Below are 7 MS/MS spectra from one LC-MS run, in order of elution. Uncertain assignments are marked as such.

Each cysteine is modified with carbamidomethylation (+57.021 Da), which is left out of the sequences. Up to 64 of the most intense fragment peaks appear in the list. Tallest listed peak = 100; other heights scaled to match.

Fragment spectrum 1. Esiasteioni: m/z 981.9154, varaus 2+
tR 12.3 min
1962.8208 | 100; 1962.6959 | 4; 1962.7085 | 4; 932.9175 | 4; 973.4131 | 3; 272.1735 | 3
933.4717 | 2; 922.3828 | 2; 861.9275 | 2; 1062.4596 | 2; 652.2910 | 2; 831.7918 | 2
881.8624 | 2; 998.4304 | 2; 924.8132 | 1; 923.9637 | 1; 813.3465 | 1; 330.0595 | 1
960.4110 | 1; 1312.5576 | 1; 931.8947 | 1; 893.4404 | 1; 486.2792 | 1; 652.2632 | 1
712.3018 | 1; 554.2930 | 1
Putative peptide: T[Phospho]PASKSPSEGQTATTS[Phospho]PR
Est. probability: 35%
Other possibilities: TPASKS[Phospho]PSEGQTATTS[Phospho]PR (prob. 25%); TPAS[Phospho]KSPSEGQTATTS[Phospho]PR (prob. 10%)
Assigned peaks for the leading candidate: 272.1735 is y2 | 554.2930 is b6-H3PO4 | 652.2632 is b6 | 712.3018 is y6 | 813.3465 is y7 | 932.9175 is precursor-H3PO4++ | 973.4131 is precursor-NH3++ | 998.4304 is y9 | 1962.8208 is precursor

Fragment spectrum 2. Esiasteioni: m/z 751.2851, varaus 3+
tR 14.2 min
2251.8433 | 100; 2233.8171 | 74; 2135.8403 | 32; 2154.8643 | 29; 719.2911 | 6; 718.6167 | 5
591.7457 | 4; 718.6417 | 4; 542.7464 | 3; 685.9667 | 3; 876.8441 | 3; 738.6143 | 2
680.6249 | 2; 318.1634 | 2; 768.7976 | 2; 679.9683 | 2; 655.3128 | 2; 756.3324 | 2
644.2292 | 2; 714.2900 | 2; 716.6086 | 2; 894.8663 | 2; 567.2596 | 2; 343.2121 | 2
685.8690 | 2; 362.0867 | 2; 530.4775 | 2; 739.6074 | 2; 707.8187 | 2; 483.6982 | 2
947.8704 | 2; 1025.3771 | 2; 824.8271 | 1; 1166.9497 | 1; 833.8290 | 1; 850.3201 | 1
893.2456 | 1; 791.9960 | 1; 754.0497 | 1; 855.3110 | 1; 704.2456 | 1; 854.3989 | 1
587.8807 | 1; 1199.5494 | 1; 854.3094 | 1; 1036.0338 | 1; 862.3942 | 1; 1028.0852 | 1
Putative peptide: QRGS[Phospho]ETDTDSEIHESAS[Phospho]DK
Est. probability: 55%
Other possibilities: QRGSET[Phospho]DTDSEIHESAS[Phospho]DK (prob. 15%); QRGS[Phospho]ETDTDSEIHES[Phospho]ASDK (prob. 15%)
Assigned peaks for the leading candidate: 483.6982 is y8++ | 542.7464 is y10-H3PO4++ | 591.7457 is y10++ | 718.6167 is precursor-H3PO4+++ | 756.3324 is b7-H3PO4 | 768.7976 is b13++ | 824.8271 is b14-NH3++ | 854.3094 is b7 | 876.8441 is b15++ | 2251.8433 is precursor

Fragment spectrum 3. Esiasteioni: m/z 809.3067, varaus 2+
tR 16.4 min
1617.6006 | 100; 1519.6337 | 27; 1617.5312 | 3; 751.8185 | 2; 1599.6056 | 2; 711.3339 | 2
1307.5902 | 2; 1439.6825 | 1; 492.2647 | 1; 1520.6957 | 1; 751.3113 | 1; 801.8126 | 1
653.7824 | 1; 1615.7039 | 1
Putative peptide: SGS[Phospho]YSGRSPS[Phospho]PYGR
Est. probability: 10%
Other possibilities: S[Phospho]GSYSGRSPS[Phospho]PYGR (prob. 10%); SGS[Phospho]YSGRS[Phospho]PSPYGR (prob. 10%); SGS[Phospho]Y[Phospho]SGRSPSPYGR (prob. 5%)
Assigned peaks for the leading candidate: 492.2647 is y4 | 653.7824 is y11++ | 1617.6006 is precursor

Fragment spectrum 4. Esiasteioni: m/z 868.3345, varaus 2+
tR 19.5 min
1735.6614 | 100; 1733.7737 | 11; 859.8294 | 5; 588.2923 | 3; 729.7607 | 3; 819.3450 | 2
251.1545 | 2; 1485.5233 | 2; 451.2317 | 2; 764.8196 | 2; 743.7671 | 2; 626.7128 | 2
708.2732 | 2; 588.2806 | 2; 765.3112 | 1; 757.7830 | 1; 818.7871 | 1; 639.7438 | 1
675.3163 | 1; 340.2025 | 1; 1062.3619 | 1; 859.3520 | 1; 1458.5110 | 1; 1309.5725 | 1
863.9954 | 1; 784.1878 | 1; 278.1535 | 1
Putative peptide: HLAEHSPY[Phospho]Y[Phospho]EAMK
Est. probability: 70%
Other possibilities: HLAEHS[Phospho]PYY[Phospho]EAMK (prob. 10%); HLAEHS[Phospho]PY[Phospho]YEAMK (prob. 10%)
Assigned peaks for the leading candidate: 251.1545 is b2 | 278.1535 is y2 | 451.2317 is b4 | 588.2923 is b5 | 675.3163 is b6 | 729.7607 is b11++ | 819.3450 is precursor-H3PO4++ | 859.8294 is precursor-NH3++ | 1458.5110 is b11 | 1485.5233 is y11 | 1735.6614 is precursor

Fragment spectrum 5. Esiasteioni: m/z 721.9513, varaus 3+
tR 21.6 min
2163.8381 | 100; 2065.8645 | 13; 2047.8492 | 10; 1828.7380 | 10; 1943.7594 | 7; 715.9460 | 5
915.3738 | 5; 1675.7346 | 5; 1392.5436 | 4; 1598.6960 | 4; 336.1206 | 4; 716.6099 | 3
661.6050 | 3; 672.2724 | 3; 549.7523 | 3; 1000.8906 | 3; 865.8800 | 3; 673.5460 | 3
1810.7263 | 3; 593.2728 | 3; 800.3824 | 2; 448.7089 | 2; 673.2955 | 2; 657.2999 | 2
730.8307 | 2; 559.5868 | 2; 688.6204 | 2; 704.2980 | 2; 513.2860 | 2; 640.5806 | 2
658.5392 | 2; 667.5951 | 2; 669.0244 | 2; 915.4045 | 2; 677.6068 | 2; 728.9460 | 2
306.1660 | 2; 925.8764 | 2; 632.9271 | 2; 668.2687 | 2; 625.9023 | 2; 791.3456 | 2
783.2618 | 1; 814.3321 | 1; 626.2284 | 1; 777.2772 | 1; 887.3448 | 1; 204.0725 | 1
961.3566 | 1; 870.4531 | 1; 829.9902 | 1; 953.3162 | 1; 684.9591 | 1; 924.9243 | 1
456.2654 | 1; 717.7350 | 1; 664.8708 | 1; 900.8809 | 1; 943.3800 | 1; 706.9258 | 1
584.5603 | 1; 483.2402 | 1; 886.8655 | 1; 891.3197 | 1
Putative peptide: YGDGGSS[Phospho]FQSTTGHCVHMR
Est. probability: 90%
Other possibilities: YGDGGS[Phospho]SFQSTTGHCVHMR (prob. 10%)
Mods: phosphorylation on S7
Elemental formula: C85H127N28O33PS2
Assigned peaks for the leading candidate: 336.1206 is b3 | 448.7089 is y7++ | 549.7523 is y9++ | 593.2728 is y10++ | 657.2999 is y11++ | 667.5951 is y18+++ | 715.9460 is precursor-H2O+++ | 730.8307 is y12++ | 814.3321 is y13++ | 865.8800 is y16-H3PO4++ | 1000.8906 is y18++ | 1810.7263 is y16-H2O | 1828.7380 is y16 | 1943.7594 is y17 | 2163.8381 is precursor

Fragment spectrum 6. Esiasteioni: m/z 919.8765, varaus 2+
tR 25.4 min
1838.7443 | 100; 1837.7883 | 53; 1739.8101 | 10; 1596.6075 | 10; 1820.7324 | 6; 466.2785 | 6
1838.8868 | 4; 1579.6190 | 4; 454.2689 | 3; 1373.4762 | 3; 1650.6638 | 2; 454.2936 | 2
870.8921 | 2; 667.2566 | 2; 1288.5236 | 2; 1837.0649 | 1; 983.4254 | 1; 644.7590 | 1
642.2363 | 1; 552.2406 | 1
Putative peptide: STAYEDY[Phospho]YYHPPPR
Est. probability: 40%
Other possibilities: STAYEDYY[Phospho]YHPPPR (prob. 25%); STAYEDYYY[Phospho]HPPPR (prob. 20%)
Assigned peaks for the leading candidate: 466.2785 is y4 | 667.2566 is b6 | 870.8921 is precursor-H3PO4++ | 1373.4762 is b10 | 1579.6190 is y11 | 1650.6638 is y12 | 1838.7443 is precursor

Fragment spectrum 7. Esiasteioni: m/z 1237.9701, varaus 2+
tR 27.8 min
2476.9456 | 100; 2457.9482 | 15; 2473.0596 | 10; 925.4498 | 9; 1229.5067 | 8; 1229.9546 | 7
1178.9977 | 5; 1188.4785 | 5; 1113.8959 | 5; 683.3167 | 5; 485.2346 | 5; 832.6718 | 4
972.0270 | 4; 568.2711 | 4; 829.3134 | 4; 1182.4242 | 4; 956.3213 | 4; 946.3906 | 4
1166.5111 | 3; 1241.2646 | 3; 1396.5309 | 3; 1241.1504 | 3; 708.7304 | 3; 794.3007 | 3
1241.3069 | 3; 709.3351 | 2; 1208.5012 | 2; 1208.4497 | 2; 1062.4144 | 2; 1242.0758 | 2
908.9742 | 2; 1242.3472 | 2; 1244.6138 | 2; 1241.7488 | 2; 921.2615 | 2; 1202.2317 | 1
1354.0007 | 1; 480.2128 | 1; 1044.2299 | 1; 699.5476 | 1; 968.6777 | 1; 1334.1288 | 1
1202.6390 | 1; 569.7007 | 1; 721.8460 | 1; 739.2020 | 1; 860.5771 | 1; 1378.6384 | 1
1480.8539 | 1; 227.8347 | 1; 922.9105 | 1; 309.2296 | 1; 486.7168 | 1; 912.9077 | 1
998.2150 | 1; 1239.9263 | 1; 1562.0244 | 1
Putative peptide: TPQASTY[Phospho]SYETSDLCY[Phospho]TAEK
Est. probability: 30%
Other possibilities: TPQASTY[Phospho]SYETSDLCYT[Phospho]AEK (prob. 15%); TPQASTY[Phospho]SYETS[Phospho]DLCYTAEK (prob. 5%)
Assigned peaks for the leading candidate: 485.2346 is b5 | 568.2711 is b6-H2O | 829.3134 is b7 | 946.3906 is y7-H2O | 1208.4497 is b10 | 1396.5309 is b12

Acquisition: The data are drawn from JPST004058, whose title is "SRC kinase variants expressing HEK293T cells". The biological source of the sample is Homo sapiens. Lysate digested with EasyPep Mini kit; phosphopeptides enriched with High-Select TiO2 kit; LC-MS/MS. Enzymatic digestion was performed using trypsin.